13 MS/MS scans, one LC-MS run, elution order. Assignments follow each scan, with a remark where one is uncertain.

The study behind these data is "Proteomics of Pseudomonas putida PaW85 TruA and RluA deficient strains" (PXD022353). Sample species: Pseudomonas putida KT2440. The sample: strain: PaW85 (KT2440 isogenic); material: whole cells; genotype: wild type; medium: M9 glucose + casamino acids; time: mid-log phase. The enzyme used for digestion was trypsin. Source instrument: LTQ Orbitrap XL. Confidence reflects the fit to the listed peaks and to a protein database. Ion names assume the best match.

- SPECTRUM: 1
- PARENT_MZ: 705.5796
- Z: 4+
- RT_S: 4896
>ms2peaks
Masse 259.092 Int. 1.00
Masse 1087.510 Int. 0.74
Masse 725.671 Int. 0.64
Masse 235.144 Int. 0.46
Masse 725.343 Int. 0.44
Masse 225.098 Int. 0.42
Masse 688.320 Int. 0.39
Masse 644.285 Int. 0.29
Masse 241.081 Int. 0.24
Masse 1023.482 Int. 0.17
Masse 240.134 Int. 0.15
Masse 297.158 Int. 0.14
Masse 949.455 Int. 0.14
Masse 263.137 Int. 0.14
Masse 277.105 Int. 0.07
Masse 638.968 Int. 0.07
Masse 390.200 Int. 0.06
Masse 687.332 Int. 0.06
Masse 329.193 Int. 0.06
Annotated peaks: 277.105 -> y2 | 644.285 -> y7 | 225.098 -> b2 | 638.968 -> b19(3+) | 1023.482 -> b20(2+) | 1087.510 -> b21(2+) | 725.343 -> b21(3+) | 259.092 -> y2-18 | 949.455 -> b19-17(2+) | 240.134 -> int. PAA | 297.158 -> int. QPA
ID: SHEEAGSKDLATTKGVESSMQPAAGAEE picked at isotope +2 (prob. 0.60); or none of these (prob. 0.40)

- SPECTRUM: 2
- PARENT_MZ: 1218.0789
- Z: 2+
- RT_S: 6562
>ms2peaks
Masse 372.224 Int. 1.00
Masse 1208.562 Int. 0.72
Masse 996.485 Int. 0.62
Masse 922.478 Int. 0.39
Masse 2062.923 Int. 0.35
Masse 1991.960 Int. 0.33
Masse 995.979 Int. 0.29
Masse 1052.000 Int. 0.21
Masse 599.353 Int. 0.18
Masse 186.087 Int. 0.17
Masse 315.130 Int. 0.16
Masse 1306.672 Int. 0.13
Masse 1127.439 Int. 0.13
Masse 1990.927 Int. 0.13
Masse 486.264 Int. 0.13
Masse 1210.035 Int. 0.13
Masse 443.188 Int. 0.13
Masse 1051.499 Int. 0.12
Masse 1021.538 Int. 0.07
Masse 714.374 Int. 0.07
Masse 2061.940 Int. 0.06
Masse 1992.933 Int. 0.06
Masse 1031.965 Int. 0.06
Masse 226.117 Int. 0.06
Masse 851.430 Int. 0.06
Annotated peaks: 372.224 -> y3 | 486.264 -> y4 | 599.353 -> y5 | 714.374 -> y6 | 851.430 -> y7 | 922.478 -> y8 | 1021.538 -> y9 | 1306.672 -> y11 | 1990.927 -> y17 | 995.979 -> y17(2+) | 186.087 -> b2 | 315.130 -> b3 | 443.188 -> b4 | 1127.439 -> b10 | 2061.940 -> b18 | 1051.499 -> y18-17(2+) | 1208.562 -> parent-17(2+) | 226.117 -> int. QP | 996.485 -> y17(2+)+i | 1052.000 -> y18-17(2+)+i
ID: NAEQPDDKNDWVVAHDLNPQK picked at isotope +2 (prob. 0.99)
Modified residues: none

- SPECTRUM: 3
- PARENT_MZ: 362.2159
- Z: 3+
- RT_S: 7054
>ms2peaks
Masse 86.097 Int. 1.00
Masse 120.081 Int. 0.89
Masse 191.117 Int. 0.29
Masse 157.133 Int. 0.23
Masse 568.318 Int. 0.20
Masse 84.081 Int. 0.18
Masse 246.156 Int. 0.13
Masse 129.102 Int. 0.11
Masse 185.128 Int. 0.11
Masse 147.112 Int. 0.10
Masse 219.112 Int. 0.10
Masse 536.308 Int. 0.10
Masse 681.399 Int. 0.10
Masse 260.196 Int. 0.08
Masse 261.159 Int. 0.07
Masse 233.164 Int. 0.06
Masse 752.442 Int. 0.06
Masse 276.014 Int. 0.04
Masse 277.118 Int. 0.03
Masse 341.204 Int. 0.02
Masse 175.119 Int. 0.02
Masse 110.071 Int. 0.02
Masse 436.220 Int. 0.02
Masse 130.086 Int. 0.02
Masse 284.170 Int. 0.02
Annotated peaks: 147.112 -> y1 | 284.170 -> y2 | 568.318 -> y5 | 681.399 -> y6 | 341.204 -> y6(2+) | 752.442 -> y7 | 219.112 -> b2 | 129.102 -> y1-18 | 130.086 -> y1-17 | 191.117 -> a2 | 157.133 -> int. LA-28 | 185.128 -> int. LA | 233.164 -> int. FL-28 | 261.159 -> int. FL | 84.081 -> imm K-17 | 86.097 -> imm L/I | 110.071 -> imm H | 120.081 -> imm F
ID: AFLALGINHK picked at isotope +1 (prob. 0.99)
Modified residues: none

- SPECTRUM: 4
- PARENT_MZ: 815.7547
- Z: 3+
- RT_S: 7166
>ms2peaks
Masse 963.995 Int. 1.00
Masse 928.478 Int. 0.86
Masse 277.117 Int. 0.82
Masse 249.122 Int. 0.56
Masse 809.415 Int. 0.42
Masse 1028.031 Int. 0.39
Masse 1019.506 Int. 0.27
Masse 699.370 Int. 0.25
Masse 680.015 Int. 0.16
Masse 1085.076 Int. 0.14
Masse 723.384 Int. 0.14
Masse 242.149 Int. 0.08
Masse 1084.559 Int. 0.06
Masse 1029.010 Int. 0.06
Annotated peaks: 699.370 -> y12(2+) | 928.478 -> y17(2+) | 963.995 -> y18(2+) | 1028.031 -> y19(2+) | 1084.559 -> y20(2+) | 723.384 -> y20(3+) | 277.117 -> b2 | 1019.506 -> y19-17(2+) | 249.122 -> a2 | 809.415 -> parent-18(3+) | 242.149 -> int. LQ
ID: EFLQAGASKDHFRDVGLHAAFK picked at isotope +1 (prob. 0.60); or none of these (prob. 0.40)

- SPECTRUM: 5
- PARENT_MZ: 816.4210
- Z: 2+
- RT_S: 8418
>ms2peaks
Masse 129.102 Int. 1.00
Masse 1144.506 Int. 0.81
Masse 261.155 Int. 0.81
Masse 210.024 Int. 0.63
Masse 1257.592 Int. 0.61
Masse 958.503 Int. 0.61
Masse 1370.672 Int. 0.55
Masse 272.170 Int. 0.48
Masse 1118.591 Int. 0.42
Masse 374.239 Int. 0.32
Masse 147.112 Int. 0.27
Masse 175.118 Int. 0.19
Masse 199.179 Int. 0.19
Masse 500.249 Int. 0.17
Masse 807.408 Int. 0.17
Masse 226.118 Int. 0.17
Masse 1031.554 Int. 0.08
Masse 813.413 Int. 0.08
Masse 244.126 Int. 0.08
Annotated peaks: 147.112 -> y1 | 261.155 -> y2 | 374.239 -> y3 | 813.413 -> b7 | 1144.506 -> b10 | 1257.592 -> b11 | 1370.672 -> b12 | 129.102 -> y1-18 | 244.126 -> y2-17 | 807.408 -> parent-17(2+)
ID: DALRELDDSEILNK picked at isotope +1 (prob. 0.90)
Modified residues: none

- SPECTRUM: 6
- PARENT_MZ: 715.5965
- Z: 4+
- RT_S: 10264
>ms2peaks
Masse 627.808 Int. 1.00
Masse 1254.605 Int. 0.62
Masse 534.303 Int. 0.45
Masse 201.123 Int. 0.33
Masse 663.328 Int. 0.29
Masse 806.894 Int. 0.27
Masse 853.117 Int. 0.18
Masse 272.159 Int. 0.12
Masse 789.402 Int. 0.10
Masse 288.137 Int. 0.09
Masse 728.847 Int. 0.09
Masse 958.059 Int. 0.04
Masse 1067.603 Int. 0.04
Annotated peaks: 1254.605 -> y11 | 627.808 -> y11(2+) | 663.328 -> y12(2+) | 728.847 -> y13(2+) | 806.894 -> y15(2+) | 201.123 -> b2 | 272.159 -> b3 | 288.137 -> int. GVM
ID: SIAFSGEEGPATVGVMAPGEYEFGTAKR picked at isotope +1 (prob. 0.50); or SIAFEGSEGPATVGVMAPGEYEFGTAKR picked at isotope +1 (prob. 0.10); or none of these (prob. 0.40)
The evidence is split between these peptides.

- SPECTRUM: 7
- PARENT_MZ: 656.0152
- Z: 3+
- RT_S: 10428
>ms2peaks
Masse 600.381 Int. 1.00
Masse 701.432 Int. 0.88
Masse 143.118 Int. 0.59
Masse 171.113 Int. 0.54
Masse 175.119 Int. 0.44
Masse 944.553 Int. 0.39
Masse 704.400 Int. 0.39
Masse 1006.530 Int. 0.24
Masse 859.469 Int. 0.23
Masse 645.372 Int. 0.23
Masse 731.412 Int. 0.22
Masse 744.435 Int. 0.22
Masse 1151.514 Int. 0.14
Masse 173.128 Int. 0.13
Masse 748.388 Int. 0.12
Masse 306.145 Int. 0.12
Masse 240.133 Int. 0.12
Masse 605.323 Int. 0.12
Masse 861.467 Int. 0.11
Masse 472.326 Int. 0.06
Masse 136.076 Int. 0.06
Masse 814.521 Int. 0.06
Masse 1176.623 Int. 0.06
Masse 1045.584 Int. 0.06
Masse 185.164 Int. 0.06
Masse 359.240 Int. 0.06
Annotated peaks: 175.119 -> y1 | 359.240 -> y3 | 472.326 -> y4 | 600.381 -> y6 | 701.432 -> y7 | 814.521 -> y8 | 171.113 -> b2 | 1151.514 -> b11 | 143.118 -> a2
ID: GLADKSFSSEELTGALLAR picked at isotope +1 (prob. 0.90)
Modified residues: none

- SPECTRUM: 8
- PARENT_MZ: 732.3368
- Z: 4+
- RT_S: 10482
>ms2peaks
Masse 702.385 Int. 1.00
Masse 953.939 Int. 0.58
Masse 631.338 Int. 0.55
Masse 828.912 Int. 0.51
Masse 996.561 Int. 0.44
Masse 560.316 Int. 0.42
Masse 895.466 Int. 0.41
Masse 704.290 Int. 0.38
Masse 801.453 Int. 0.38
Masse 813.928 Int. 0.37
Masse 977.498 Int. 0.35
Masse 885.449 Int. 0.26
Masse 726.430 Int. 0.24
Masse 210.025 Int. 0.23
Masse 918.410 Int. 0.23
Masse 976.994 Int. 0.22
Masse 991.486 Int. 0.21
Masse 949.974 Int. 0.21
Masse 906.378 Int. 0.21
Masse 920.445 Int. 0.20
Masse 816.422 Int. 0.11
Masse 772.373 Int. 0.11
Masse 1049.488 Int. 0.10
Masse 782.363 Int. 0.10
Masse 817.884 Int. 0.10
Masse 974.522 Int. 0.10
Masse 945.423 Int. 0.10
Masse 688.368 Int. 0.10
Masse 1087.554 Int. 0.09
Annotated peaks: 920.445 -> y8 | 1049.488 -> y9 | 782.363 -> y14(2+) | 817.884 -> y15(2+) | 918.410 -> y17(2+) | 953.939 -> y18(2+) | 704.290 -> b7 | 906.378 -> b9 | 945.423 -> y18-17(2+)
ID: QGADFGQMAIANSASENALEGGEMGWRK picked at isotope +1 (prob. 0.90)
Modified residues: none

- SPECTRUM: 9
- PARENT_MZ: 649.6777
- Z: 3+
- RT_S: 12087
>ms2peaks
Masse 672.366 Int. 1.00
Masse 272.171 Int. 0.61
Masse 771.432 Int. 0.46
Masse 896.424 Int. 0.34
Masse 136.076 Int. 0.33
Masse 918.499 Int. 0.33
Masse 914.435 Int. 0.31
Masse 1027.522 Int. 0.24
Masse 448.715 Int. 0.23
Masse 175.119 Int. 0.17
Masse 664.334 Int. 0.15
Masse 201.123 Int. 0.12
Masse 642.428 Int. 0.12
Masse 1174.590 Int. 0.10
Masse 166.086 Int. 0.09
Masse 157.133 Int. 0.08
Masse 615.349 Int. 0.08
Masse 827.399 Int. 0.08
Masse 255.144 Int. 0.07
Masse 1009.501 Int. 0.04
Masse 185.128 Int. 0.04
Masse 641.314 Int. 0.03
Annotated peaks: 175.119 -> y1 | 272.171 -> y2 | 615.349 -> y5 | 672.366 -> y6 | 771.432 -> y7 | 918.499 -> y8 | 664.334 -> b7 | 827.399 -> b8 | 914.435 -> b9 | 1027.522 -> b10 | 1174.590 -> b11 | 255.144 -> y2-17 | 896.424 -> b9-18 | 448.715 -> b9-18(2+) | 1009.501 -> b10-18 | 201.123 -> int. SL | 136.076 -> imm Y
ID: HGLELGGYSLFVGTIEPR picked at isotope +2 (prob. 0.99)
Modified residues: none

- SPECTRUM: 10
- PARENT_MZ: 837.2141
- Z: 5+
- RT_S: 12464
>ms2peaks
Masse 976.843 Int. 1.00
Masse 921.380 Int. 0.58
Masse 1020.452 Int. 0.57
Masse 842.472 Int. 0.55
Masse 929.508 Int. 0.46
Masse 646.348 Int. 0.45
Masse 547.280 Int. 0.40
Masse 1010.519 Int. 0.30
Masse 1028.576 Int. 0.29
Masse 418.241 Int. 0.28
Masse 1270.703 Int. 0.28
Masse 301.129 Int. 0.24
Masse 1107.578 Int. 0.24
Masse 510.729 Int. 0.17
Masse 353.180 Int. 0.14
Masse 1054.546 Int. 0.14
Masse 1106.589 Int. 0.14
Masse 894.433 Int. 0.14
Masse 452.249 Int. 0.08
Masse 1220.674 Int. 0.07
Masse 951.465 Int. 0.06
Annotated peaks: 418.241 -> y4 | 547.280 -> y5 | 646.348 -> y6 | 842.472 -> y8 | 929.508 -> y9 | 1028.576 -> y10 | 1270.703 -> y12 | 976.843 -> y28(3+) | 1010.519 -> y29(3+) | 301.129 -> b2 | 921.380 -> b8 | 1020.452 -> b9 | 510.729 -> b9(2+)
ID: YHQGFSSNVMTPGGEVHLAMAFNPSHLEIVSPVVEGSVR picked at isotope +2 (prob. 0.85); or none of these (prob. 0.15)
Modified residues: none

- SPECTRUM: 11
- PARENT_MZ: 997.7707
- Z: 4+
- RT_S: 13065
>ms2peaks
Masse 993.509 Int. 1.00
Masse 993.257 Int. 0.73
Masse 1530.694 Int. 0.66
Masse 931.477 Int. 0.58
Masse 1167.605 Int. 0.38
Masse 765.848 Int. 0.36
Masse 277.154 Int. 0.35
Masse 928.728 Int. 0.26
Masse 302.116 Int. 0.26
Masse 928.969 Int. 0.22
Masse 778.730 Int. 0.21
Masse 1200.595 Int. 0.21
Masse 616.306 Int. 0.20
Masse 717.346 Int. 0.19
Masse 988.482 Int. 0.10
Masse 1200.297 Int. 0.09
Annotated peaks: 616.306 -> y5 | 717.346 -> y6 | 931.477 -> y8 | 1167.605 -> y20(2+) | 778.730 -> y20(3+) | 277.154 -> b2 | 993.257 -> parent-17(4+) | 993.509 -> parent-17(4+)+i
ID: YLIGSGKVEELHDLVHAEQVDLVIFNHTLTPSQER picked at isotope +1 (prob. 0.60); or none of these (prob. 0.40)

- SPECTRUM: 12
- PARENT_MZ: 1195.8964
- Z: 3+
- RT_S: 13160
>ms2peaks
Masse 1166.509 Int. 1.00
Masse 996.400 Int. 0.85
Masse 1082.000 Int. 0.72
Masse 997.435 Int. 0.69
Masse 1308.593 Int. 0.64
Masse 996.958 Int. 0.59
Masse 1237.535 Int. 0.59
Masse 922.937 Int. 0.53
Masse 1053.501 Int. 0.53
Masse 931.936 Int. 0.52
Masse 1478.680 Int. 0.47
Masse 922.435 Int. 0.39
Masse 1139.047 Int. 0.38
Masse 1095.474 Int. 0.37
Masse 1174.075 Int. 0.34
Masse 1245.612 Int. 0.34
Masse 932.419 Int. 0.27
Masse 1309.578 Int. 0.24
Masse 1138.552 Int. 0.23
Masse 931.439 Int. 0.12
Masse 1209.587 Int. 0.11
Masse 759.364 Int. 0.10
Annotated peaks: 996.400 -> y8 | 1095.474 -> y9 | 1166.509 -> y10 | 1237.535 -> y11 | 1308.593 -> y12 | 1478.680 -> y14 | 759.364 -> b14(2+) | 931.439 -> b17(2+) | 996.958 -> b18(2+) | 1053.501 -> b19(2+) | 1082.000 -> b20(2+) | 1138.552 -> b21(2+) | 1174.075 -> b22(2+) | 1209.587 -> b23(2+) | 931.936 -> y18-18(2+) | 932.419 -> y18-17(2+) | 922.435 -> b17-18(2+) | 922.937 -> b17-17(2+) | 1139.047 -> b21(2+)+i
ID: AAFEHAQAHQQLANWSAMLGLAAAVSQDDTM[Oxidation]QR picked at isotope +2 (prob. 0.90)
Modified residues: oxidation on M31

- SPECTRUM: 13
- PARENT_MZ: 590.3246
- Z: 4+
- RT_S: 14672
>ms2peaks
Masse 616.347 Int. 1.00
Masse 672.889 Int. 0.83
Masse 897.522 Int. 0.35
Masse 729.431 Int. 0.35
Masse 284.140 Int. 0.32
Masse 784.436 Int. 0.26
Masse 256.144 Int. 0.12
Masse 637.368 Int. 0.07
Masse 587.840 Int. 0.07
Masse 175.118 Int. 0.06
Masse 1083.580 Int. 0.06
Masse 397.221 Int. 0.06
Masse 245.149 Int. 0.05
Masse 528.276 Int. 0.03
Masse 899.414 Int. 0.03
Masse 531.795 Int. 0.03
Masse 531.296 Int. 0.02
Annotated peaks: 175.118 -> y1 | 531.296 -> y8(2+) | 587.840 -> y9(2+) | 616.347 -> y10(2+) | 672.889 -> y11(2+) | 729.431 -> y12(2+) | 528.276 -> b5 | 899.414 -> b8 | 531.795 -> y8(2+)+i
ID: SAQQLNEQLLGLLRDQFNLR picked at isotope +2 (prob. 0.90)
Modified residues: none